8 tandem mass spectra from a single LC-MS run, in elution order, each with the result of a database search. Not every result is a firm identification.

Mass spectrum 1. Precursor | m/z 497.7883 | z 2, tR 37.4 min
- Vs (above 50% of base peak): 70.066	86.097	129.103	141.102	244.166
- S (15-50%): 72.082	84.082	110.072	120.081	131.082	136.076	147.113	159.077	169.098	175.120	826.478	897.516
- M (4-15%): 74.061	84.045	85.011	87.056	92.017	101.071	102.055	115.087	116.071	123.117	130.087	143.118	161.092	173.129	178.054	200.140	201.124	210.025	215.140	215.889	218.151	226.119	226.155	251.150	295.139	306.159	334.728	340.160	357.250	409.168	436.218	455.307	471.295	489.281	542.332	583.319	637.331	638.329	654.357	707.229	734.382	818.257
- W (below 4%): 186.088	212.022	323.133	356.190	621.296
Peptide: PAGNIANLPK
ID confidence: 0.99
PTMs: none | Source protein: Uncharacterized protein (Esi_0042_0127, D7G0T4) | Protein's organism: Ectocarpus siliculosus | Precursor neutral mass: 993.562 Da
What each peak is:
- 70.066: Imm-P
- 84.082: Imm-K-NH3
- 86.097: Imm-L/I
- 87.056: Imm-N
- 129.103: y1-H2O
- 130.087: y1-NH3
- 141.102: a2
- 147.113: y1
- 169.098: b2
- 186.088: internal AN
- 226.119: b3
- 226.155: y2-H2O
- 244.166: y2
- 323.133: b4-NH3
- 340.160: b4
- 357.250: y3
- 436.218: b5-NH3
- 471.295: y4
- 489.281: precursor-NH3++
- 542.332: y5
- 621.296: b7-NH3
- 638.329: b7
- 734.382: b8-NH3
- 826.478: y8
- 897.516: y9

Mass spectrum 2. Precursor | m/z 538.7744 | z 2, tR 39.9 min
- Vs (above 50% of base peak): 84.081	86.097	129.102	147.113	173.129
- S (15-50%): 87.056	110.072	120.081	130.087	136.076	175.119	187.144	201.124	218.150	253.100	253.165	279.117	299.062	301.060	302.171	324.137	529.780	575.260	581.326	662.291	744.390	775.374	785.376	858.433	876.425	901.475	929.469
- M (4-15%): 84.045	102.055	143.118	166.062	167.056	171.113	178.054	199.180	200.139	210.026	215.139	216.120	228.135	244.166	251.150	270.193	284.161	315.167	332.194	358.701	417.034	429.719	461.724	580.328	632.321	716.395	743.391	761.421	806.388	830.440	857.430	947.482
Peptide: SITLSPC(pam)ER
ID confidence: 0.70
Alternatives: another sequence or form 0.30
Precursor neutral mass: 1075.534 Da
What each peak is:
- 84.045: Imm-E-H2O
- 86.097: Imm-L/I
- 102.055: Imm-E
- 173.129: a2
- 175.119: y1
- 201.124: b2
- 284.161: b3-H2O
- 302.171: b3
- 575.260: y4
- 581.326: b6-H2O
- 662.291: y5
- 775.374: y6
- 876.425: y7

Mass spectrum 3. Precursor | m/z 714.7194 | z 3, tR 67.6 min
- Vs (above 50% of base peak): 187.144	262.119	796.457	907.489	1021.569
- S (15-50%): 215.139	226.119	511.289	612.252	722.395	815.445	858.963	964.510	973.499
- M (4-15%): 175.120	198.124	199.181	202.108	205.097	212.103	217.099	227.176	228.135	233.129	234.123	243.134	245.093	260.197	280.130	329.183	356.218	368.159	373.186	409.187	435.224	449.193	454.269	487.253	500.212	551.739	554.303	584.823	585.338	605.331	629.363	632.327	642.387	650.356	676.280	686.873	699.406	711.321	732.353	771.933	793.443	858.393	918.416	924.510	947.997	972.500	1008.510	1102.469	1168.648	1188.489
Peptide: TINPSSVADVEGVRDVATALK
ID confidence: 0.90
PTMs: none | Source protein: NAD(P)-binding domain-containing protein (Esi_0120_0054, D7FIH3) | Protein's organism: Ectocarpus siliculosus | Precursor neutral mass: 2141.136 Da
What each peak is:
- 187.144: a2
- 215.139: b2
- 260.197: y2
- 329.183: b3
- 605.331: y18+++
- 629.363: y12++
- 686.873: y13++
- 699.406: y7-H2O
- 722.395: y14++
- 771.933: y15++
- 815.445: y16++
- 858.963: y17++
- 907.489: y18++
- 964.510: y19++

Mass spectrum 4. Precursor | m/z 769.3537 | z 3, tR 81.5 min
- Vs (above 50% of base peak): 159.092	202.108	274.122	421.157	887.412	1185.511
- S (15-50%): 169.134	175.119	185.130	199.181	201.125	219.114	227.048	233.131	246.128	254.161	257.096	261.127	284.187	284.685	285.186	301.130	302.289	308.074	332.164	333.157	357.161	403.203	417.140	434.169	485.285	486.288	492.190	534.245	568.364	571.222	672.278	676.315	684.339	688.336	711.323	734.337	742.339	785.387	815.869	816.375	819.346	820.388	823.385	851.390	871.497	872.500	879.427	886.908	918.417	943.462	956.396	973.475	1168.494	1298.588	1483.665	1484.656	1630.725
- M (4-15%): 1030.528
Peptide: IC(cam)M(ox)LAAFGQITQHFTHWND
ID confidence: 0.99
PTMs: carbamidomethylation on C2 and oxidation on M3 | Source protein: Light harvesting complex protein (LHCP5, D8LDI3) | Protein's organism: Ectocarpus siliculosus | Precursor neutral mass: 2305.039 Da
What each peak is:
- 159.092: Imm-W
- 185.130: internal LA
- 219.114: internal AF
- 233.131: internal M(ox)L-CO
- 246.128: a2
- 261.127: internal M(ox)L
- 274.122: b2
- 301.130: internal WN
- 308.074: internal C(cam)M(ox)
- 332.164: internal M(ox)LA
- 333.157: internal FGQ
- 357.161: b3-CH4SO
- 403.203: internal M(ox)LAA
- 417.140: y3-NH3
- 421.157: b3
- 434.169: y3
- 492.190: internal C(cam)M(ox)LA
- 534.245: b4
- 571.222: y4
- 672.278: y5
- 676.315: b6
- 742.339: y12++
- 815.869: y13++
- 816.375: y13++ isotope
- 819.346: y6
- 823.385: b7
- 851.390: y14++
- 886.908: y15++
- 887.412: y15++ isotope
- 943.462: y16++
- 956.396: y7
- 1168.494: y9-NH3
- 1185.511: y9
- 1298.588: y10
- 1483.665: y12
- 1484.656: y12 isotope
- 1630.725: y13

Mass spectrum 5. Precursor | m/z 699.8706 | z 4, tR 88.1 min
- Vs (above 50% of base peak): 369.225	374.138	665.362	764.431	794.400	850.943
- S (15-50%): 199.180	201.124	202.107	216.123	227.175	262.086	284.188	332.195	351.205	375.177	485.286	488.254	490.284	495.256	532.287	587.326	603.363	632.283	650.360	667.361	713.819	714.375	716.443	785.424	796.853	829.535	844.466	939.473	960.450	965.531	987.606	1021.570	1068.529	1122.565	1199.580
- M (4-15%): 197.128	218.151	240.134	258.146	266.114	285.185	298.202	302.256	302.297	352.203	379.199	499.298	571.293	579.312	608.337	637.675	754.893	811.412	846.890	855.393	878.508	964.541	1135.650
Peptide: KHVTYGVTDDM(ox)YPSVVSALLITLEK at M+1
ID confidence: 0.90
PTMs: oxidation on M11 | Source protein: Globin domain-containing protein (Esi_0341_0029, D7FYD1) | Protein's organism: Ectocarpus siliculosus | Precursor neutral mass: 2795.453 Da (M+1 peak)
What each peak is:
- 258.146: y2-H2O
- 490.284: y4
- 603.363: y5
- 632.283: b11++
- 713.819: b12++
- 716.443: y6
- 785.424: b7
- 796.853: b14-H2O++
- 829.535: y7
- 846.890: b15-NH3++
- 855.393: b15++
- 987.606: y9

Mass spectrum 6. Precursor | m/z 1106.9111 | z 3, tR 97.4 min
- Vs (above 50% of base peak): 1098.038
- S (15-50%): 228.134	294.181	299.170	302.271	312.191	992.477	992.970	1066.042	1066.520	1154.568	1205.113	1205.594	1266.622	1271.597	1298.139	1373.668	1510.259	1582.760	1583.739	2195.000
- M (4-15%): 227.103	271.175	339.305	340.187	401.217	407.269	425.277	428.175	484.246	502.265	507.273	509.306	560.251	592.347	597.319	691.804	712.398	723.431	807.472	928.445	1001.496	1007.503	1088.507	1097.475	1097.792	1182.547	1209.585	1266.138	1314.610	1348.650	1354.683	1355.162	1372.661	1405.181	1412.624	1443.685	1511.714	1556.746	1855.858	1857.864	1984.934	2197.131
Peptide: VAGAPLTLWTIPEISSVGLTEEQAFAEGM(ox)RK at M+1
ID confidence: 0.90
PTMs: oxidation on M29 | Source protein: Soluble pyridine nucleotide transhydrogenase (Esi_0014_0002, D8LER9) | Protein's organism: Ectocarpus siliculosus | Precursor neutral mass: 3317.711 Da (M+1 peak)
What each peak is:
- 228.134: b3
- 271.175: a4
- 294.181: internal PLT-H2O
- 299.170: b4
- 312.191: internal PLT
- 340.187: internal IPE
- 401.217: internal TLW
- 425.277: internal PLTL
- 502.265: internal TLWT
- 507.273: y4
- 509.306: b6
- 592.347: b7-H2O
- 712.398: internal PLTLWT
- 723.431: b8
- 928.445: y17++
- 1098.038: y20++
- 1154.568: y21++
- 1182.547: y10
- 1205.113: y22++
- 1266.138: y23-CH4SO++
- 1298.139: y23++
- 1348.650: y12-CH4SO
- 1354.683: y24++
- 1405.181: y25++
- 1412.624: y12
- 1510.259: y27++
- 1582.760: y14
- 1855.858: y17

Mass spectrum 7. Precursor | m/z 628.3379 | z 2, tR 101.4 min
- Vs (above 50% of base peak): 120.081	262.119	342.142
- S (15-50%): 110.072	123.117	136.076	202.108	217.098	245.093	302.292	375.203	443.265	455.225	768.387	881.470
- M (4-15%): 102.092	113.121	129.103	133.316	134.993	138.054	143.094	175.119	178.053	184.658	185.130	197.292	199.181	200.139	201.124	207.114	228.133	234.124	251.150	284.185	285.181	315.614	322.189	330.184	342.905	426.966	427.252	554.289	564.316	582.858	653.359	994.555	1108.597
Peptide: FNLLDVVLHAD
ID confidence: 0.99
PTMs: none | Source protein: EF2, translation elongation factor 2 (EF2, D7FZQ6) | Protein's organism: Ectocarpus siliculosus | Precursor neutral mass: 1254.661 Da
What each peak is:
- 110.072: Imm-H
- 120.081: Imm-F
- 200.139: internal NL-CO
- 228.133: internal NL
- 234.124: a2
- 245.093: b2-NH3
- 251.150: internal LH
- 262.119: b2
- 322.189: internal LHA
- 342.142: y3
- 375.203: b3
- 427.252: internal LDVV
- 455.225: y4
- 554.289: y5
- 653.359: y6
- 768.387: y7
- 881.470: y8
- 994.555: y9
- 1108.597: y10

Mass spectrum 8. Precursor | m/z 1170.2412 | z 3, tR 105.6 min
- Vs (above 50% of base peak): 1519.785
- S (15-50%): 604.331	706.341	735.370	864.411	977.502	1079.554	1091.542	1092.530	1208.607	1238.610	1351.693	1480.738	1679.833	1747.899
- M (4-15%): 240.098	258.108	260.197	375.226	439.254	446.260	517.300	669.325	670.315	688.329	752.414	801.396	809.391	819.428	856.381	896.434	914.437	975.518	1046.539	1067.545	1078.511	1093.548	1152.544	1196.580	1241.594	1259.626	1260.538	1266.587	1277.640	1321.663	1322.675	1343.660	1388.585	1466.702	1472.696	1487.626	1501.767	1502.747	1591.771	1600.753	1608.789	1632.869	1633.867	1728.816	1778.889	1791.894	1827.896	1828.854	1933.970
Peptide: IVKPEGQEADEFEQQVAQELFNLEMSAADIK at M+2
ID confidence: 0.99
PTMs: none | Source protein: 40S ribosomal protein S7 (Esi_0055_0017, D7G463) | Protein's organism: Ectocarpus siliculosus | Precursor neutral mass: 3507.702 Da (M+2 peak)
What each peak is:
- 240.098: internal QE-H2O
- 258.108: internal QE
- 260.197: y2
- 375.226: y3
- 446.260: y4
- 517.300: y5
- 604.331: y6
- 735.370: y7
- 864.411: y8
- 914.437: b16++
- 977.502: y9
- 1067.545: b10
- 1078.511: b19++
- 1091.542: y10
- 1196.580: b11
- 1238.610: y11
- 1343.660: b12
- 1351.693: y12
- 1472.696: b13
- 1480.738: y13
- 1591.771: y14-NH3
- 1600.753: b14
- 1608.789: y14
- 1679.833: y15
- 1728.816: b15
- 1778.889: y16
- 1827.896: b16

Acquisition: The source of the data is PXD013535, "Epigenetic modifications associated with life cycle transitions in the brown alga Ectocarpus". The sample analysed here came from Ectocarpus siliculosus. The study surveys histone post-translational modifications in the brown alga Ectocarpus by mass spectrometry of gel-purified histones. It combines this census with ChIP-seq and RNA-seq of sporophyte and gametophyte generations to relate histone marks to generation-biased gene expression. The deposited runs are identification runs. Recorded for this sample: strain: Ec32; material: histones from isolated nuclei; extract: acid-extracted histones, SDS-PAGE gel band, protease digest. Digestion of the proteins employed trypsin. Instrument: Q Exactive HF-X; fragmentation: HCD.